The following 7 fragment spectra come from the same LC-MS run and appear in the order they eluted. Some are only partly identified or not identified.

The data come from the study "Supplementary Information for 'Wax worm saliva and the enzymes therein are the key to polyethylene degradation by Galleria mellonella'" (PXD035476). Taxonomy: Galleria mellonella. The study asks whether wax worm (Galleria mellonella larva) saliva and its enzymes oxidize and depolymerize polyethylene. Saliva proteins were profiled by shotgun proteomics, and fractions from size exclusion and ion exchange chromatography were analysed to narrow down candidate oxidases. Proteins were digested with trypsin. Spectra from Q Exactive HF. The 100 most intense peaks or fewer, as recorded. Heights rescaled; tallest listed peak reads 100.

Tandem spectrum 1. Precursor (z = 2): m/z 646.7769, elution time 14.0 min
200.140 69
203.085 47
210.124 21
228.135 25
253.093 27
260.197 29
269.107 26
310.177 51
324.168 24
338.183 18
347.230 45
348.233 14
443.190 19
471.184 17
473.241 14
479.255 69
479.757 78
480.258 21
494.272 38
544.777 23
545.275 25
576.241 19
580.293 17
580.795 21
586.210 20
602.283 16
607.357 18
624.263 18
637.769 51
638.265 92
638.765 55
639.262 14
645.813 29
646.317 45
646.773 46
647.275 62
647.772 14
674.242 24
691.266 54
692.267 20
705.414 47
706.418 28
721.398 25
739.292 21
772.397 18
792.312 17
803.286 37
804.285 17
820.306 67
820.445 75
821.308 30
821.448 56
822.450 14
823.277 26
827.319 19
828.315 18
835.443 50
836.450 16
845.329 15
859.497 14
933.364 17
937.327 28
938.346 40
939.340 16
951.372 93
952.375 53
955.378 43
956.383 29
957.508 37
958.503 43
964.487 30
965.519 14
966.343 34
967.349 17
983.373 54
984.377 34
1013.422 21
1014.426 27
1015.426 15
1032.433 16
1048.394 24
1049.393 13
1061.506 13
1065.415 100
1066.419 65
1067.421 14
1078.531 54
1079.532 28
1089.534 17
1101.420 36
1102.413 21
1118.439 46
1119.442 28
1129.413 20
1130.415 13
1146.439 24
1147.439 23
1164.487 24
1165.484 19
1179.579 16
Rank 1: QVNPDDEYYK with a sodium ion in place of a proton (+21.982 Da); the site is not settled
Conf.: good
Lower-ranked matches: none
Peak identities:
310.177,y2
473.241,y3
602.283,y4
951.372,y7
1065.415,y8
1164.487,y9
228.135,b2
576.241,b5
691.266,b6
820.306,b7
983.373,b8
1146.439,b9
933.364,y7-18
1048.394,y8-17
210.124,b2-18
324.168,b3-18
674.242,b6-17
803.286,b7-17
966.343,b8-17
1129.413,b9-17
200.140,a2
792.312,a7
955.378,a8
1118.439,a9
637.769,p-18^2+
638.265,p-17^2+
646.773,p^2+
638.765,p-17^2+ 13C
639.262,p-17^2+ 13C2
647.275,p^2+ 13C
647.772,p^2+ 13C2
692.267,b6 13C
804.285,b7-17 13C
821.308,b7 13C
952.375,y7 13C
956.383,a8 13C
967.349,b8-17 13C
984.377,b8 13C
1049.393,y8-17 13C
1066.419,y8 13C
1067.421,y8 13C2
1119.442,a9 13C
1130.415,b9-17 13C
1147.439,b9 13C
1165.484,y9 13C

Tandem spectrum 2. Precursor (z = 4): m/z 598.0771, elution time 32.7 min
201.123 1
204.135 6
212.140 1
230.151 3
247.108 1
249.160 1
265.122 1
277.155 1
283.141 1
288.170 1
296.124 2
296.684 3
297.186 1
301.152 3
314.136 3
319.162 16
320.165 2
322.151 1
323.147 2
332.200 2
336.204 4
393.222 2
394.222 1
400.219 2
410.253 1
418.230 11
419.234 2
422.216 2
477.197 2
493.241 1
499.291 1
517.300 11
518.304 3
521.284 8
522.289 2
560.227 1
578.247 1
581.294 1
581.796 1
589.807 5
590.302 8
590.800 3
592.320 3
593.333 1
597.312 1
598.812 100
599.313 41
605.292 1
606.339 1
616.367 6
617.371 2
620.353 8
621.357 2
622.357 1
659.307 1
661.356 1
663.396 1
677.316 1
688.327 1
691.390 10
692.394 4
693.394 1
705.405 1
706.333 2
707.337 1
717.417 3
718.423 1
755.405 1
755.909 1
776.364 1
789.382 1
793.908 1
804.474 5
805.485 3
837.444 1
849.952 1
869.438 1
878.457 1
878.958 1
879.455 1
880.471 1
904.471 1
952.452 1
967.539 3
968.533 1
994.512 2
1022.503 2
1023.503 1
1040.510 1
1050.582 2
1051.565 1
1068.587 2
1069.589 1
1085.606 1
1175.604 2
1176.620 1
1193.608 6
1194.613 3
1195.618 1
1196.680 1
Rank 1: VVHGQVALYTKPSEYTVVVN[Deamidated]GK
Conf.: firm
Lower-ranked matches: none
Peak identities:
204.135,y2
319.162,y3
418.230,y4
517.300,y5
616.367,y6
717.417,y7
880.471,y8
1193.608,y11
661.356,y12^2+
849.952,y15^2+
336.204,b3
393.222,b4
521.284,b5
620.353,b6
691.390,b7
804.474,b8
967.539,b9
1068.587,b10
1196.680,b11
755.405,b14^2+
301.152,y3-18
400.219,y4-18
1175.604,y11-18
1050.582,b10-18
1051.565,b10-17
878.457,b16-18^2+
663.396,a7
201.123,TV internal
212.140,TK-18 internal
230.151,TK internal
249.160,LY-28 internal
277.155,LY internal
296.124,PSE-18 internal
314.136,PSE internal
323.147,HGQ internal
422.216,VHGQ internal
477.197,PSEY internal
578.247,PSEYT internal
677.316,PSEYTV internal
320.165,y3 13C
394.222,b4 13C
419.234,y4 13C
518.304,y5 13C
522.289,b5 13C
617.371,y6 13C
621.357,b6 13C
622.357,b6 13C2
692.394,b7 13C
693.394,b7 13C2
718.423,y7 13C
755.909,b14^2+ 13C
805.485,b8 13C
878.958,b16-18^2+ 13C
879.455,b16-18^2+ 13C2
1069.589,b10 13C
1194.613,y11 13C
1195.618,y11 13C2

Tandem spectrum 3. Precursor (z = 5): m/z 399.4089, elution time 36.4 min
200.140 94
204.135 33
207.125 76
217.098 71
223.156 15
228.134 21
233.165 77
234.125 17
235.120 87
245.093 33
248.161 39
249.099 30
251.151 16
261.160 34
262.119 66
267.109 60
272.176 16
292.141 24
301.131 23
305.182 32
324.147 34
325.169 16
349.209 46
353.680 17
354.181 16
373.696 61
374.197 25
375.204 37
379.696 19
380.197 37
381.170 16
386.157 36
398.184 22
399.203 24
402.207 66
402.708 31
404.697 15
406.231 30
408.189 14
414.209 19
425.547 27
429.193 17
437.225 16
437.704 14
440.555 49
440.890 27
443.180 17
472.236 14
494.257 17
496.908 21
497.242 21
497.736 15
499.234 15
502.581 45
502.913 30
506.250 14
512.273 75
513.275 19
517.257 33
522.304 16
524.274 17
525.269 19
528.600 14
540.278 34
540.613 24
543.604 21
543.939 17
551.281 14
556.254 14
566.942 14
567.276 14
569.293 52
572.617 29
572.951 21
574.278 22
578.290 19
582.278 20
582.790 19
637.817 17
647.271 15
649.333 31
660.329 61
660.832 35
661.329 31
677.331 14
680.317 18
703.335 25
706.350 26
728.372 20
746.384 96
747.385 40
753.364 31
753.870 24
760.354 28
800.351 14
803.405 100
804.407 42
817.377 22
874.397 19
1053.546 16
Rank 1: LFNLWHEHLPH[Carbamidomethyl]YTTK
Conf.: speculative
Lower-ranked matches: LFNLWHEH[Carbamidomethyl]LPHYTTK [speculative]; LFNLWH[Carbamidomethyl]EHLPHYTTK [speculative]
These differ only in where the modification sits.
Peak identities (first sequence):
248.161,y2
349.209,y3
512.273,y4
706.350,y5
353.680,y5^2+
803.405,y6
402.207,y6^2+
1053.546,y8
660.329,y10^2+
440.555,y10^3+
753.364,y11^2+
502.581,y11^3+
540.278,y12^3+
578.290,y13^3+
261.160,b2
375.204,b3
494.257,y4-18
582.790,y9-18^2+
233.165,a2
556.254,PH[Carbamidomethyl]YT internal
402.708,y6^2+ 13C
440.890,y10^3+ 13C
502.913,y11^3+ 13C
513.275,y4 13C
540.613,y12^3+ 13C
660.832,y10^2+ 13C
661.329,y10^2+ 13C2
753.870,y11^2+ 13C
804.407,y6 13C

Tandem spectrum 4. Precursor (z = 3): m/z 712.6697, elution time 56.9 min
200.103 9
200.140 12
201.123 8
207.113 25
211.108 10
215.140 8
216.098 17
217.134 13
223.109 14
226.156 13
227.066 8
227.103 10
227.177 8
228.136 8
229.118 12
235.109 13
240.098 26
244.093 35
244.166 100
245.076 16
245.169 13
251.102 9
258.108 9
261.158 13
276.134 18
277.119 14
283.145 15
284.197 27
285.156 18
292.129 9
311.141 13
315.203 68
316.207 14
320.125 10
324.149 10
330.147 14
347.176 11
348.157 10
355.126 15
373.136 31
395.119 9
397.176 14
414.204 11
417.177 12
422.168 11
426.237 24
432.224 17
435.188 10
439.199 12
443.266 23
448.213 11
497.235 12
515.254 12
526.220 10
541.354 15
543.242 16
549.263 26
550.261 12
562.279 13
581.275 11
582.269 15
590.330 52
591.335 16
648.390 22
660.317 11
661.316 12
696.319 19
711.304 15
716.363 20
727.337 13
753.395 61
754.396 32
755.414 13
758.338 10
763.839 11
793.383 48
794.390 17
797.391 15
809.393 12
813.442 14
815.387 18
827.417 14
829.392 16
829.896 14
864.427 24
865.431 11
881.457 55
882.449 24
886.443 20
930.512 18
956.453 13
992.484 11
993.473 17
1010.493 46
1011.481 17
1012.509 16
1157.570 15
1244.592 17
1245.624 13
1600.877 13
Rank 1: GLNEEPSYSFEQYFQAPK as its M+2 isotope
Conf.: firm
Lower-ranked matches: none
Peak identities:
244.166,y2
315.203,y3
443.266,y4
590.330,y5
753.395,y6
881.457,y7
1010.493,y8
1157.570,y9
1244.592,y10
285.156,b3
414.204,b4
543.242,b5
727.337,b7
226.156,y2-18
426.237,y4-17
864.427,y7-17
992.484,y8-18
993.473,y8-17
497.235,y8-17^2+
397.176,b4-17
526.220,b5-17
330.147,PSY-18 internal
348.157,PSY internal
355.126,NEE-18 internal
373.136,NEE internal
435.188,PSYS internal
439.199,QYF internal
711.304,PSYSFE internal
245.169,y2 13C
316.207,y3 13C
591.335,y5 13C
754.396,y6 13C
865.431,y7-17 13C

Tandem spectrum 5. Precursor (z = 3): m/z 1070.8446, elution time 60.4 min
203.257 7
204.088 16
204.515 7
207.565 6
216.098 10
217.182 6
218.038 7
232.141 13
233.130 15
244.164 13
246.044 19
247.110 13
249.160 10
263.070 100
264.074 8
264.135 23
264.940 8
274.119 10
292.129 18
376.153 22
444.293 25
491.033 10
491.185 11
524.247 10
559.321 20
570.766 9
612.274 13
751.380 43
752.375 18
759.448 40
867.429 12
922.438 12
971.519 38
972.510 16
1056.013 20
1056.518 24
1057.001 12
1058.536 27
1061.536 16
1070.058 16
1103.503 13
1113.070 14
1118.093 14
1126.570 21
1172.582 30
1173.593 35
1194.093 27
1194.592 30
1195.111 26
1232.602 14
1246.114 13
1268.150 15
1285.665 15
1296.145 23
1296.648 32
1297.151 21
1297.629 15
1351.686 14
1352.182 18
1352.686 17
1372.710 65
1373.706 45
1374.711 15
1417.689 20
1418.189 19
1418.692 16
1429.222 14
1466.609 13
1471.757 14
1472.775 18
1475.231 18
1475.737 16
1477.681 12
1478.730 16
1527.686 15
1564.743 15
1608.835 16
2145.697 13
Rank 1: DM[Oxidation]IDQGFYITNTGEHVSINSPDSIDVLGR as its M+1 isotope
Conf.: firm
Lower-ranked matches: none
Peak identities:
232.141,y2
444.293,y4
559.321,y5
759.448,y7
971.519,y9
1058.536,y10
1172.582,y11
1285.665,y12
1372.710,y13
1471.757,y14
1608.835,y15
1056.013,y20^2+
1194.093,y22^2+
1296.145,y24^2+
1417.689,y26^2+
263.070,b2
376.153,b3
491.185,b4
216.098,TN internal
264.074,b2 13C
1056.518,y20^2+ 13C
1173.593,y11 13C
1194.592,y22^2+ 13C
1296.648,y24^2+ 13C
1297.151,y24^2+ 13C2
1373.706,y13 13C
1374.711,y13 13C2
1418.189,y26^2+ 13C
1418.692,y26^2+ 13C2

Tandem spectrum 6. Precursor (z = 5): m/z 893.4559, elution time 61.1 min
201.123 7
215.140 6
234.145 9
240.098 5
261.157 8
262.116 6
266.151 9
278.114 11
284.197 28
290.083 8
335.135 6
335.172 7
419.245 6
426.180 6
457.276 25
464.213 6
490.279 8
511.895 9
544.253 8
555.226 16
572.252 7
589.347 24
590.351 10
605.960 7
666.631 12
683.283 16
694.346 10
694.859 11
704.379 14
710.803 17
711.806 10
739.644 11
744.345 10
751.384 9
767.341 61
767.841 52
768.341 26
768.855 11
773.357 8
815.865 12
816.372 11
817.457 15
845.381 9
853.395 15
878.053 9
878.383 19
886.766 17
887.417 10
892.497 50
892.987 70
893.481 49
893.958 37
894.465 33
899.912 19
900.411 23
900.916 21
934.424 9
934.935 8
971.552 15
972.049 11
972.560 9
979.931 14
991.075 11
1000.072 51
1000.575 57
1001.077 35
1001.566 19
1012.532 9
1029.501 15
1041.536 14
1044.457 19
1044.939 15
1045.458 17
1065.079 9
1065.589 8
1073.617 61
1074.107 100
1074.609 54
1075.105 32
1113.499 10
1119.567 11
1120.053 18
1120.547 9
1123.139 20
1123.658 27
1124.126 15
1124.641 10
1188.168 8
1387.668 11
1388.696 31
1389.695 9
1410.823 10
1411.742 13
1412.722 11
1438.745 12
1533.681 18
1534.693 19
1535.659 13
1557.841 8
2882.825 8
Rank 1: C[Carbamidomethyl]PEHSHHQQHAALPPAC[Carbamidomethyl]EQVFGGTSTLRPLSLVLDVAPFR as its M+3 isotope
Conf.: good
Lower-ranked matches: none
Peak identities:
419.245,y3
490.279,y4
589.347,y5
704.379,y6
817.457,y7
971.552,y18^2+
1000.072,y19^2+
1073.617,y20^2+
1123.139,y21^2+
710.803,b12^2+
1533.681,b13
767.341,b13^2+
511.895,b13^3+
815.865,b14^2+
544.253,b14^3+
899.912,b16^2+
979.931,b17^2+
1044.457,b18^2+
991.075,y19-18^2+
1065.079,y20-17^2+
266.151,PPA internal
426.180,PPAC[Carbamidomethyl] internal
555.226,PPAC[Carbamidomethyl]E internal
683.283,PPAC[Carbamidomethyl]EQ internal
590.351,y5 13C
767.841,b13^2+ 13C
768.341,b13^2+ 13C2
816.372,b14^2+ 13C
900.411,b16^2+ 13C
900.916,b16^2+ 13C2
972.049,y18^2+ 13C
972.560,y18^2+ 13C2
1000.575,y19^2+ 13C
1001.077,y19^2+ 13C2
1065.589,y20-17^2+ 13C
1534.693,b13 13C

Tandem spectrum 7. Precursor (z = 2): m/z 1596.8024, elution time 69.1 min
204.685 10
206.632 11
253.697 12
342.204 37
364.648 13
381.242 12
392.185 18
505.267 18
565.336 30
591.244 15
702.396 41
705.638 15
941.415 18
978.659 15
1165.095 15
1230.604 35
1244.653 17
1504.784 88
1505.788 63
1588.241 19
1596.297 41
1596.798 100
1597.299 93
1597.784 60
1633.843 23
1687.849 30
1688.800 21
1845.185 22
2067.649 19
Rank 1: ILDYIN[Deamidated]EYKEYLEPYSQDVLHYVGVK as its M+1 isotope
Conf.: fair
Lower-ranked matches: ILDYINEYKEYLEPYSQDVLHYVGVK as its M+2 isotope [speculative]
A deamidated peptide is hard to tell from a heavier isotope of the unmodified one.
Peak identities (first sequence):
565.336,y5
702.396,y6
1504.784,y13
342.204,b3
505.267,b4
1596.297,p^2+
392.185,LDY internal
591.244,PYSQD internal
1505.788,y13 13C
1596.798,p^2+ 13C
1597.299,p^2+ 13C2